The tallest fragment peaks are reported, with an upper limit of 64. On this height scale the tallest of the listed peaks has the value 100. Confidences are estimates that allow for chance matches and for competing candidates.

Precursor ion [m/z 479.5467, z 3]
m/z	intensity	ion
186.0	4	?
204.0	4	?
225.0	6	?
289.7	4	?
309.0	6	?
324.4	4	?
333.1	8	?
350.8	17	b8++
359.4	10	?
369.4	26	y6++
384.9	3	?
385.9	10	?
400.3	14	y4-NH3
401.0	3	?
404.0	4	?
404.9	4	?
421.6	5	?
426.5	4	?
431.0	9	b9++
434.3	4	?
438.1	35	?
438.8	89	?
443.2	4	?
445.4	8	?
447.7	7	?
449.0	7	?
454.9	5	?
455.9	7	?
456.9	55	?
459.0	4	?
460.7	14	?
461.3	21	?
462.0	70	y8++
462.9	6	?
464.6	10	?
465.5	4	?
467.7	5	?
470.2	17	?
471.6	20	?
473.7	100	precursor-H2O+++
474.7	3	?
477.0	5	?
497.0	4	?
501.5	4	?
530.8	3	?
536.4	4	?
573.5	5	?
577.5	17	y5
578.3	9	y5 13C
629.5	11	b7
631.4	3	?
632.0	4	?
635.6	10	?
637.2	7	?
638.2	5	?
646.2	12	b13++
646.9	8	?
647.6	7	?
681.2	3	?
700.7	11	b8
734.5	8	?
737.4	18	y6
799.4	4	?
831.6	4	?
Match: SGGKPSDAC[+57.0215]C[+57.0215]NGVK
Match probability: 40%
Neutral mass: 1435.618 Da

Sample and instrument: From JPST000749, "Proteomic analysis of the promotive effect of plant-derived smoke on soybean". Experimental condition: organism: Glycine max (soybean). Proteolytic enzyme: trypsin. Spectrometer: LTQ Orbitrap. The fragment scans are low resolution (about ±0.5 m/z).